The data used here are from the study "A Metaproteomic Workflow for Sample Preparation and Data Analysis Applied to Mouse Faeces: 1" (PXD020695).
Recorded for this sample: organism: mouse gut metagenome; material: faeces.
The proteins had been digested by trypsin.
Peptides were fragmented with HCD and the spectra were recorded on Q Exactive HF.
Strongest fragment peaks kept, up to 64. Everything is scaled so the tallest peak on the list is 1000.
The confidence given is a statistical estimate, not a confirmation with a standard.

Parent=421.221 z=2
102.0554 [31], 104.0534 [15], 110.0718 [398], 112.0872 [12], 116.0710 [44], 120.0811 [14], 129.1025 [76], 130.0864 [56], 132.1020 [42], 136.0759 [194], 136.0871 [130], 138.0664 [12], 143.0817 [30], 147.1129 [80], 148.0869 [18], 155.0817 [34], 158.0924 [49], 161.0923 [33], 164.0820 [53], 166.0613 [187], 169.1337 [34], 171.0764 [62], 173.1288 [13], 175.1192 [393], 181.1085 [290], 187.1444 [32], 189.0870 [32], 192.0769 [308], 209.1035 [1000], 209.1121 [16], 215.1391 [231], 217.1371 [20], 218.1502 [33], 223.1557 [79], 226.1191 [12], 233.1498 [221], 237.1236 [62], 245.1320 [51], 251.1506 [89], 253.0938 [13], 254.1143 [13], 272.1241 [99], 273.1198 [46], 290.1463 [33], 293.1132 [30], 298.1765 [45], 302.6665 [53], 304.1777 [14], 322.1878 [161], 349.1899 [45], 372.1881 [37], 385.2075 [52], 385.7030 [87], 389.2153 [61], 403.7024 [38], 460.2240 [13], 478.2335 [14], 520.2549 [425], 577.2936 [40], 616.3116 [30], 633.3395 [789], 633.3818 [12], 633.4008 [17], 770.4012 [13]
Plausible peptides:
#1 AHLMVDR, 0.99
Cleavages seen: 6 of 6
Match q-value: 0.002
Precursor neutral mass: 840.427 Da
Order taken from the database: none
Annotated peaks: immonium M 104.0534, immonium H 110.0718, immonium R-NH3 112.0872, y1-NH3 158.0924, y1 175.1192, a2 181.1085, b2 209.1035, int LM-CO 217.1371, int HL-CO 223.1557, int LM 245.1320, int HL 251.1506, y2-NH3 273.1198, y2 290.1463, b3-H2O 304.1777, b3 322.1878, y3-NH3 372.1881, y6++ 385.7030, y3 389.2153, y4 520.2549, y5-NH3 616.3116, y5 633.3395, y6 770.4012